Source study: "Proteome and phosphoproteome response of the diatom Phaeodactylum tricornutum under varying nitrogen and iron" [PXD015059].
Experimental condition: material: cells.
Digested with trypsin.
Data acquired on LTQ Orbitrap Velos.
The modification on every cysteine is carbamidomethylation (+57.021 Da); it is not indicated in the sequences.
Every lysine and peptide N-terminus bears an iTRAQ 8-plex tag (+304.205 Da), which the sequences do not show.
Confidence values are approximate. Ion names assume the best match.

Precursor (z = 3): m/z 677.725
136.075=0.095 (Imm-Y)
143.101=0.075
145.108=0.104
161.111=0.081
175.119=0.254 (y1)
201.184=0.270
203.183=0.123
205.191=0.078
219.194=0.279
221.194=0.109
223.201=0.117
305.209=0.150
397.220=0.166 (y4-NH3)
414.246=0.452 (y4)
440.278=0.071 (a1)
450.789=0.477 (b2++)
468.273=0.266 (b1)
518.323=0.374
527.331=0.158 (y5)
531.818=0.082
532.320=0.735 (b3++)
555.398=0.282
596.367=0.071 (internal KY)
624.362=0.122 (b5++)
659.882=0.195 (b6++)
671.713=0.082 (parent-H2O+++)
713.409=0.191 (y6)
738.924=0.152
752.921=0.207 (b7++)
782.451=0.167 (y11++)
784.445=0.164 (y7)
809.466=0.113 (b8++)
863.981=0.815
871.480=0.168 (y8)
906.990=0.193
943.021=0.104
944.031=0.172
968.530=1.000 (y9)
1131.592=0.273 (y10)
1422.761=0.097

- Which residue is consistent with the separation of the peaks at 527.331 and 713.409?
  The gap amounts to 186.078; the matching residue is tryptophan (W) at residue mass 186.079.

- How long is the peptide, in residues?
  12 residues long.

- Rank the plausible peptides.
  YKYPSAWIPAAR - secure, 99%

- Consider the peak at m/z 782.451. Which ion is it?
  That's y11++ at m/z 782.451, in other words the last 11 residues (KYPSAWIPAAR), charge 2+.

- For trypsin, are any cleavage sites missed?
  The count is 1, after K2.